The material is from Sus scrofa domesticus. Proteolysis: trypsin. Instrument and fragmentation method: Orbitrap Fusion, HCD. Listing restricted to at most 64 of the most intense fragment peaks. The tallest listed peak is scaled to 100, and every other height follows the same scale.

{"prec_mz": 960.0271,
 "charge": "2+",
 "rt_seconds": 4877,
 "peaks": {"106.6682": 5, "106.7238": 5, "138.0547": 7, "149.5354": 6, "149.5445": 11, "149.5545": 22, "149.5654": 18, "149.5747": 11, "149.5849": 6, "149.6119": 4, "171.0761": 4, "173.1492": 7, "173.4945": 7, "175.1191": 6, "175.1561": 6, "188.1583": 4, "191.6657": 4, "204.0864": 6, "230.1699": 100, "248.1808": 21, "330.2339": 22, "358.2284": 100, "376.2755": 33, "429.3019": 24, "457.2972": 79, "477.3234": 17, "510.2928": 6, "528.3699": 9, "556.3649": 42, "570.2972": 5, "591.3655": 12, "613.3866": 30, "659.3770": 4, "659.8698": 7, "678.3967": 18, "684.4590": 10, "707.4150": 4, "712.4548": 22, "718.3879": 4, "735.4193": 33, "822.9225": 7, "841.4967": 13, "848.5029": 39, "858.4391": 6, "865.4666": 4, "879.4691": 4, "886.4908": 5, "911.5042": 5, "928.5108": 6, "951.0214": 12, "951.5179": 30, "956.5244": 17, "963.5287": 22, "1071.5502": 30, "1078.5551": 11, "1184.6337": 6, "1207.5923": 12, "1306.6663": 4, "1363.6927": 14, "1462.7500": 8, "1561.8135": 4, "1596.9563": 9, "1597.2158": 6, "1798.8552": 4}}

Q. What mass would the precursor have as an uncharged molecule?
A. 1918.040 Da, obtained as 2 × (m/z − 1.00728).

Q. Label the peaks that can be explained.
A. tag ion = 230.1699, a1 = 330.2339, b1 = 358.2284, y1 = 376.2755, a2 = 429.3019, b2 = 457.2972, y2 = 477.3234, a3 = 528.3699, b3 = 556.3649, y3 = 591.3655, b4 = 613.3866, y4 = 678.3967, a5 = 684.4590, b5 = 712.4548, y5-NH3 = 718.3879, y5 = 735.4193, b6 = 841.4967, y6 = 848.5029, precursor-H2O++ = 951.0214, precursor-NH3++ = 951.5179, b7 = 956.5244, y7 = 963.5287, b8 = 1071.5502, y8 = 1078.5551, b9 = 1184.6337, y9 = 1207.5923, y10 = 1306.6663, y11 = 1363.6927, y12 = 1462.7500, y13 = 1561.8135

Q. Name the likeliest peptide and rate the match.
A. (+229.16)-QVVGVEDDIGSNTK(+229.16)
Chance of being right: 99%

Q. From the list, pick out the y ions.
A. y1, y2, y3, y4, y5, y6, y7, y8, y9, y10, y11, y12 and y13.